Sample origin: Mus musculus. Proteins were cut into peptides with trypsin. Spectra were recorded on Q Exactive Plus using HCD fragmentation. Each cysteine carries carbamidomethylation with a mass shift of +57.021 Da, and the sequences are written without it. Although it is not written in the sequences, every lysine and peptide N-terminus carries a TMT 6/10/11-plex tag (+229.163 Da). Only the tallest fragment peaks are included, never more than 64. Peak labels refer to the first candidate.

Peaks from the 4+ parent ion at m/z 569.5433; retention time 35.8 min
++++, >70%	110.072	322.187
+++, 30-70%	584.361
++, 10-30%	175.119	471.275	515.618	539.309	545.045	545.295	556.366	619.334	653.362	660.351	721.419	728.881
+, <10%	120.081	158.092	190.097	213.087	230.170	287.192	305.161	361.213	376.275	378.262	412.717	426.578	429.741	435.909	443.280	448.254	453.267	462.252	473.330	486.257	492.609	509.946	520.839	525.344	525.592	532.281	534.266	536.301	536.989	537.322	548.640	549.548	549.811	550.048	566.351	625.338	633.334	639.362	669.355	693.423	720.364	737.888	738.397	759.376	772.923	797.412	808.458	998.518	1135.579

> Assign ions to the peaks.
175.12 y1, 322.19 y2, 534.27 y4, 633.33 y5, 287.19 b1, 471.28 b3, 584.36 b4, 721.42 b5, 361.21 b5 2+, 429.74 b6 2+, 536.30 b8 2+, 653.36 b10 2+, 435.91 b10 3+, 492.61 b12 3+, 158.09 y1-NH3, 305.16 y2-NH3, 759.38 y7-H3PO4, 660.35 y12-H3PO4 2+, 728.88 y13-H3PO4 2+, 797.41 y14-H3PO4 2+, 453.27 b3-H2O, 566.35 b4-H2O, 772.92 b13-H3PO4 2+, 443.28 a3, 556.37 a4, 693.42 a5, 545.05 precursor-H3PO4 4+, 213.09 internal PD, 110.07 imm H, 120.08 imm F, 230.17 whole tag, 545.30 precursor-H3PO4 4+ M+1

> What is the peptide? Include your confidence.
1. GPSLHHGRPHLGS(ph)VPDFR (confidence 99%)

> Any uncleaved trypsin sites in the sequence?
None were missed.